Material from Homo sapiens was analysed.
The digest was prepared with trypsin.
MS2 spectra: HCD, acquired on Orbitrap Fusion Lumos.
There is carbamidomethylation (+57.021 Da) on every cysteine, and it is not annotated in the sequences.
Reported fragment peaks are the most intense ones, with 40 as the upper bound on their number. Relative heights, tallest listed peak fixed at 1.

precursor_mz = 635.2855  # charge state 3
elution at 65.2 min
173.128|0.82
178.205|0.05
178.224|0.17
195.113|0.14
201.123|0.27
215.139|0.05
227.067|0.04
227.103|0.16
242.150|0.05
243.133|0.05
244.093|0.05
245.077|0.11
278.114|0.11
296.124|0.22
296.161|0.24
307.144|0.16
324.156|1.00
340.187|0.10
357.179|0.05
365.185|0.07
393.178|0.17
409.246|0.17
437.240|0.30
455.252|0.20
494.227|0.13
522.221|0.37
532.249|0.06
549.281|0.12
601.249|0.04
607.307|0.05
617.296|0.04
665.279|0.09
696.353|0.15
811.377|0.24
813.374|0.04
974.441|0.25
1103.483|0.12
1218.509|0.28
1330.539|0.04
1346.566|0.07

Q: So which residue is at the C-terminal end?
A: That is lysine (K).

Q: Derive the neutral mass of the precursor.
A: The neutral mass is 1902.835 Da, from (m/z − 1.00728) × 3.

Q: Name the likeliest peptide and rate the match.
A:
* SLEDLQDEYDFK[+114.0429]CK (confidence 0.99)

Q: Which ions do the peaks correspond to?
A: a2 = 173.128, y8 = 1218.509, b2 = 201.123, y6 = 974.441, y5 = 811.377, y2 = 307.144, y4 = 696.353, y3 = 549.281, y7 = 1103.483, y9-NH3++ = 665.279, y9 = 1346.566, y3-NH3 = 532.249, DLQ internal = 357.179, y8-NH3++ = 601.249

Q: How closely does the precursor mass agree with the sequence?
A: Error in ppm: +2.2 (calculated m/z 635.2841).

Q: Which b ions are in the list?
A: b2.